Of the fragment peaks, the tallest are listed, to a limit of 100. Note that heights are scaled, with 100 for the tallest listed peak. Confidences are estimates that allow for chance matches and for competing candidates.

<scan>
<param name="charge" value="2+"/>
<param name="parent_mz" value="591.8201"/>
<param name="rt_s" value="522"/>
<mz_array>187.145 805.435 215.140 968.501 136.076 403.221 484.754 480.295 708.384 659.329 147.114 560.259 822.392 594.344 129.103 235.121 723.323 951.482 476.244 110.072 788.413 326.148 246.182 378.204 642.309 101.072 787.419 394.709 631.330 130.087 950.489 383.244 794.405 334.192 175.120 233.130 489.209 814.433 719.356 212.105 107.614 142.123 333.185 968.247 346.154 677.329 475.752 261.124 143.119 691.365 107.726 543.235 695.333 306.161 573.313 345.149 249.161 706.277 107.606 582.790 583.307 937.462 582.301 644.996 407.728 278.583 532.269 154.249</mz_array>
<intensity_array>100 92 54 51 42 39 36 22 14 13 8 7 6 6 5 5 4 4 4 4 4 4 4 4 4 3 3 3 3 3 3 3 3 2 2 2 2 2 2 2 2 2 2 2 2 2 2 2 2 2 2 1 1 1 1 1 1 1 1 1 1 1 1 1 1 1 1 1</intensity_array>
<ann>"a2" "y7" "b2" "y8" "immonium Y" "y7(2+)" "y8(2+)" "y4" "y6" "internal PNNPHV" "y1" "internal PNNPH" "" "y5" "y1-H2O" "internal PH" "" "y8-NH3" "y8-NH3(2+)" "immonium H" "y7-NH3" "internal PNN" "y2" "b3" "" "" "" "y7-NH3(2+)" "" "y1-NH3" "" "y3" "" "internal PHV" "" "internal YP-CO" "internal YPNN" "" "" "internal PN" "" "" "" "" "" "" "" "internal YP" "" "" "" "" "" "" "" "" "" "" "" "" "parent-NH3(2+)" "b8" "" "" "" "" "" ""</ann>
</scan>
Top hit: TIYPNNPHVK
Chance of being right: 99%
Modifications: none
Calculated monoisotopic mass: 1181.6193 Da
Precursor error: +5.4 ppm
Backbone bonds with an ion: 8 of 9
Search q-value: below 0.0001
Protein match: Sulfite reductase (NADPH) (DEACI_4027, A0A8S0WRB9)
Taxon: Acididesulfobacillus acetoxydans
Stretches of unproven order: T1-I2

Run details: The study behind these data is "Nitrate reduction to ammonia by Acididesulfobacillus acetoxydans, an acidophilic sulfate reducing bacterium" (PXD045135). The sample was obtained from Acididesulfobacillus acetoxydans. Recorded for this sample: strain: DSM 29876; material: cells; medium: anoxic basal medium with glycerol and yeast extract; time: mid-exponential phase; treatment: nitrate as electron acceptor (20 mM nitrate). Digest: trypsin. Acquisition: HCD on Orbitrap Exploris 480.